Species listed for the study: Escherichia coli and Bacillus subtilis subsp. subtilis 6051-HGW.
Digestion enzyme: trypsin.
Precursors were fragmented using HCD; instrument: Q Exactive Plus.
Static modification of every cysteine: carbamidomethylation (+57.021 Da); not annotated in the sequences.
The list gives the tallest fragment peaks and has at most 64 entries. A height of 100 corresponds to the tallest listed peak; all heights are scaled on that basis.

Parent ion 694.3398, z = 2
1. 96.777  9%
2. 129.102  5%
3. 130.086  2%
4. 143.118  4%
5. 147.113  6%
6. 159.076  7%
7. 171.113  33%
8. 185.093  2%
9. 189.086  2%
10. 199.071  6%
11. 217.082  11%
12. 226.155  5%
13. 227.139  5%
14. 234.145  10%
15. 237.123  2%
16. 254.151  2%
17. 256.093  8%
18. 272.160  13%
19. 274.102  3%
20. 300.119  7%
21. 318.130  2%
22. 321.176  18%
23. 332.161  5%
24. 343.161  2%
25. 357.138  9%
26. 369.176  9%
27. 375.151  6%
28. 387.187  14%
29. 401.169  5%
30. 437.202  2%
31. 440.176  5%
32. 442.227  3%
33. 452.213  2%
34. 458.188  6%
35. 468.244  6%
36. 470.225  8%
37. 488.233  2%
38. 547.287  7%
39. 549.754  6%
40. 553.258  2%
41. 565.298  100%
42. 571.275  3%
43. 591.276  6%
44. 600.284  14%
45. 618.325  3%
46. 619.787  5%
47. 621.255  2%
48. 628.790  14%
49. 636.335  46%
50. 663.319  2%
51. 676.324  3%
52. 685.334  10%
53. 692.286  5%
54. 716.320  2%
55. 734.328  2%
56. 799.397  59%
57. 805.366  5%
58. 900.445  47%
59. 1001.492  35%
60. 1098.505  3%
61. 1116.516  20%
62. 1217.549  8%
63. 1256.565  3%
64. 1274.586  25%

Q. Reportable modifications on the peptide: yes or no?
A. No modification to report.

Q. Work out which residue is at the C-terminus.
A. Lysine, symbol K.

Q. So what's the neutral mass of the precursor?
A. Take the m/z, subtract 1.00728, multiply what remains by 2, and you get 1386.665 Da.

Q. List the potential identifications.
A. {"IGTDTTYAPFSSK": "99%"}

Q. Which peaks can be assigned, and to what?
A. 147.11 [y1], 234.15 [y2], 321.18 [y3], 468.24 [y4], 565.30 [y5], 636.34 [y6], 799.40 [y7], 900.45 [y8], 1001.49 [y9], 1116.52 [y10], 1274.59 [y12], 171.11 [b2], 272.16 [b3], 387.19 [b4], 488.23 [b5], 129.10 [y1-H2O], 130.09 [y1-NH3], 547.29 [y5-H2O], 618.33 [y6-H2O], 1098.51 [y10-H2O], 549.75 [y10-H2O^2], 600.28 [y11-H2O^2], 628.79 [y12-H2O^2], 254.15 [b3-H2O], 369.18 [b4-H2O], 470.23 [b5-H2O], 571.28 [b6-H2O], 734.33 [b7-H2O], 805.37 [b8-H2O], 143.12 [a2], 685.33 [precursor-H2O^2], 159.08 [int. GT], 189.09 [int. TD-CO], 199.07 [int. TD-H2O], 217.08 [int. TD], 256.09 [int. GTD-H2O], 274.10 [int. GTD], 300.12 [int. TDT-H2O], 318.13 [int. TDT], 332.16 [int. YAP], 375.15 [int. GTDT], 437.20 [int. TTYA]

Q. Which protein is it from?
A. Lysine/arginine/ornithine-binding periplasmic protein (argT, P09551, Escherichia coli), residues 30 to 42.

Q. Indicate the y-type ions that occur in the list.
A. y1, y2, y3, y4, y5, y6, y7, y8, y9, y10 and y12.

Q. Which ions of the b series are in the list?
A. b2, b3, b4 and b5.